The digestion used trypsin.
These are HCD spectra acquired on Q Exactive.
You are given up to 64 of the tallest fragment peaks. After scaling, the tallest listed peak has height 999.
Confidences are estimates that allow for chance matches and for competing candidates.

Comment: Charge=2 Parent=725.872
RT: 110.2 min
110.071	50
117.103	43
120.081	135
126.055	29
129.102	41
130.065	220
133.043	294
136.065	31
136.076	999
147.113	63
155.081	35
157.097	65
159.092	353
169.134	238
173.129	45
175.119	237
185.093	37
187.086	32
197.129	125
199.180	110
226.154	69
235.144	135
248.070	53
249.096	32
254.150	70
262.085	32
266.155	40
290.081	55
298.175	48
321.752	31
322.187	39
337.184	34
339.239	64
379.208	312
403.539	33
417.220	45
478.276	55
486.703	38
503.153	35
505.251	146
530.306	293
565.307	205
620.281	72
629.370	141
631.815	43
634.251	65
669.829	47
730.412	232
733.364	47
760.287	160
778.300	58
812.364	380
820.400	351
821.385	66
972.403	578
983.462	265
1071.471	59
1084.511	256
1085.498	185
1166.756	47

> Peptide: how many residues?
A total of 13 residues.

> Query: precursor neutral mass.
It is 1449.729 Da, since (m/z − 1.00728) × 2 gives that value.

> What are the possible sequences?
IGPVTYSIDGC[Carbamidomethyl]IR
Match confidence: firm, 99%
Also possible: none found

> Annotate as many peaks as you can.
175.12 y(1), 505.25 y(4), 620.28 y(5), 733.36 y(6), 820.40 y(7), 983.46 y(8), 1084.51 y(9), 631.82 y(11)-18(2+), 254.15 internal GPV, 298.18 internal PVT, 133.04 immonium C(cam), 136.08 immonium Y

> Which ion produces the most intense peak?
The ion immonium Y accounts for m/z 136.076: the immonium ion of tyrosine.